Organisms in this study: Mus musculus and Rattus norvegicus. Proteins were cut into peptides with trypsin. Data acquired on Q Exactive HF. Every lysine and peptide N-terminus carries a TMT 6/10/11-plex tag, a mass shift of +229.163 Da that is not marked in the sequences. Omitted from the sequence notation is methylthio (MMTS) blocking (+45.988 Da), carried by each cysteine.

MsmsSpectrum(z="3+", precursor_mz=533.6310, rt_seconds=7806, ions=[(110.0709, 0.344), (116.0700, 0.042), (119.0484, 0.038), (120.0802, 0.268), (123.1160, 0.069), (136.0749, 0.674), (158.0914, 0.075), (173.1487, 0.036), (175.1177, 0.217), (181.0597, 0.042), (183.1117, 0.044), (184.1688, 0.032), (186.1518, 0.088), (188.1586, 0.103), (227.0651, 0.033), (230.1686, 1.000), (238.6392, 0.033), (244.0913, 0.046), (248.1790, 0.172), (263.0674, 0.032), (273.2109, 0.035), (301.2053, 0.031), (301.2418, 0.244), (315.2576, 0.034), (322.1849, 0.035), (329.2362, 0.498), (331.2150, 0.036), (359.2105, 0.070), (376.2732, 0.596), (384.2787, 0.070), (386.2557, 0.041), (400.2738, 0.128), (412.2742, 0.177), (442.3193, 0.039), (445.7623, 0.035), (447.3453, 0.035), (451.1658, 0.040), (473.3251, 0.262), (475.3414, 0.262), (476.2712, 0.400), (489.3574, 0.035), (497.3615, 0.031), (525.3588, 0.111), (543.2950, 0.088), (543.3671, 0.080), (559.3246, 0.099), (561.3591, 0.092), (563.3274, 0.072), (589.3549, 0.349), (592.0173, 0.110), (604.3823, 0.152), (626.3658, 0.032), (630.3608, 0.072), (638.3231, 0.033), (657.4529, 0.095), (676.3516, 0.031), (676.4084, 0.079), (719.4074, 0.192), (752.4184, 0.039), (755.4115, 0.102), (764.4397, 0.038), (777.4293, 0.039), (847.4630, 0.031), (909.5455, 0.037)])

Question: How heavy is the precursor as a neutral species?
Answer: 1597.871 Da, where the mass equals 3 times (m/z − 1.00728).

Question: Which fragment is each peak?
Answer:
y1	376.2732
y2	475.3414
y3	604.3823
y4	719.4074
y5	847.4630
b1	329.2362
b2	476.2712
b3	589.3549
b4	752.4184
b2-CH4SO	412.2742
b3-CH4SO	525.3588
a1	301.2418
a3	561.3591
QD internal	244.0913
immonium Y	136.0749
tag ion	230.1686

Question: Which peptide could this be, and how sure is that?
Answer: VM(+15.99)IYQDEVK (99%)

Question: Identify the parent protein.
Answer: Caveolae-associated protein 1 (Cavin1, O54724, Mus musculus), residues 155 to 163; number of other genes with the same peptide: 1.

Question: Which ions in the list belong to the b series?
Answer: b1, b2, b3 and b4.

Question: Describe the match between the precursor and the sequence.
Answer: theoretical_mz=533.6337; error=-5.0 ppm.